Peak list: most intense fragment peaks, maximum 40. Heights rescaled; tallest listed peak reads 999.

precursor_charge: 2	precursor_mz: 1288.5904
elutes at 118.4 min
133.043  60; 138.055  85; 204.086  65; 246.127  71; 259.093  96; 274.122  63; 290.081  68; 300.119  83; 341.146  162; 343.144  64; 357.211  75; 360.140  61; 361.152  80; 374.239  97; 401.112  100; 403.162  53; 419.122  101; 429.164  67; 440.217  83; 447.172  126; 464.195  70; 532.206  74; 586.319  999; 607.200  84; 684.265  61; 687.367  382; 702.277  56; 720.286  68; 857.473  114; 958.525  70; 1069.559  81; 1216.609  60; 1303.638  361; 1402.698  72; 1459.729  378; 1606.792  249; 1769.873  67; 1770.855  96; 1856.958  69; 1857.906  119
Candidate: STEEC(+57.02)LSYFGVSET(+27.99)TGLTPDQVK (0.80); else STEEC(+57.02)LSYFGVSETT(+27.99)GLTPDQVK (0.05)
Protein match: Sarcoplasmic/endoplasmic reticulum calcium ATPase 1 (Atp2a1, Q8R429)
Residues: 8-30
Protein's organism: Mus musculus
Assigned peaks (top candidate):
- 374.24: y3+
- 586.32: y5+
- 687.37: y6+
- 857.47: y8+
- 958.53: y9+
- 1216.61: y11+
- 1303.64: y12+
- 1402.70: y13+
- 1459.73: y14+
- 1606.79: y15+
- 1769.87: y16+
- 447.17: b4+
- 607.20: b5+
- 720.29: b6+
- 357.21: y3-NH3+
- 1069.56: y10-H2O+
- 300.12: b3-H2O+
- 429.16: b4-H2O+
- 702.28: b6-H2O+
- 246.13: int(C(+57.02)L-CO)
- 259.09: int(EE)
- 274.12: int(C(+57.02)L)
- 290.08: int(EC(+57.02))
- 341.15: int(PDQ)
- 343.14: int(C(+57.02)LS-H2O)
- 360.14: int(TEE)
- 361.15: int(C(+57.02)LS)
- 401.11: int(EEC(+57.02)-H2O)
- 403.16: int(EC(+57.02)L)
- 419.12: int(EEC(+57.02))
- 440.22: int(PDQV)
- 532.21: int(EEC(+57.02)L)
- 133.04: immonium C(cam)

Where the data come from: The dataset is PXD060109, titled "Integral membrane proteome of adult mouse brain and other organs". In terms of species, the sample is from Mus musculus. The proteins were cleaved with trypsin.